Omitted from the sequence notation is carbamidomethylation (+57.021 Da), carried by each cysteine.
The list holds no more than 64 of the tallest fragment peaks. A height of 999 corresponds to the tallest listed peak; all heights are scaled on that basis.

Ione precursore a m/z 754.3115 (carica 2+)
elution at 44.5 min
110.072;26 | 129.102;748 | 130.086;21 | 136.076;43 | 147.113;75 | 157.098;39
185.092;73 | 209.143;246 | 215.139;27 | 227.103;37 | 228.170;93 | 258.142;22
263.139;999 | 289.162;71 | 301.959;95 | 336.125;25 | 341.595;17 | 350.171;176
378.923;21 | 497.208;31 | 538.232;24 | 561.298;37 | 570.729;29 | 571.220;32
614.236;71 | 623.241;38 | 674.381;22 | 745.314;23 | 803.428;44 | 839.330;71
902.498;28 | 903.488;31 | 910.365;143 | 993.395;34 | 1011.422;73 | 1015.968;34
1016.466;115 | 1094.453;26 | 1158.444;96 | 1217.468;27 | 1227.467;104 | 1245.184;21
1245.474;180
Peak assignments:
- y2, 263.139
- y3, 350.171
- y4, 497.208
- b4, 538.232
- b7, 839.330
- b8, 910.365
- b9, 1011.422
- b10, 1158.444
- b11, 1245.474
- b11 2+, 623.241
- b9-H2O, 993.395
- b10-CH4SO, 1094.453
- b10-H2O 2+, 570.729
- b10-NH3 2+, 571.220
- b11-H2O, 1227.467
- b11-H2O 2+, 614.236
- precursor-H2O 2+, 745.314
- int SP-CO, 157.098
- int SP, 185.092
- int TM[Oxidation]S, 336.125
- immonium H, 110.072
Match: RHDEEGDATM[Oxidation]SPF (prob. 99%)
Elemental formula: C61H90N18O25S
Calculated mass: 1506.6045 Da
Bond coverage: 6 of 12
Neutral mass: 1506.608 Da
Cleavage: one end was not made by the enzyme

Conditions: Organism: Arabidopsis thaliana. Tissues homogenized, trypsin digested; full proteome fractionated by hydrophilic strong anion exchange (24 fractions), phosphopeptides IMAC-enriched and basic RP fractionated; native SEC (Superose 6, 80 fractions); DDA on Q Exactive HF. Recorded for this sample: strain: Columbia-0; genotype: wild type. Protease for the digest: trypsin. The measurements used Q Exactive HF as the mass spectrometer and HCD for fragmentation.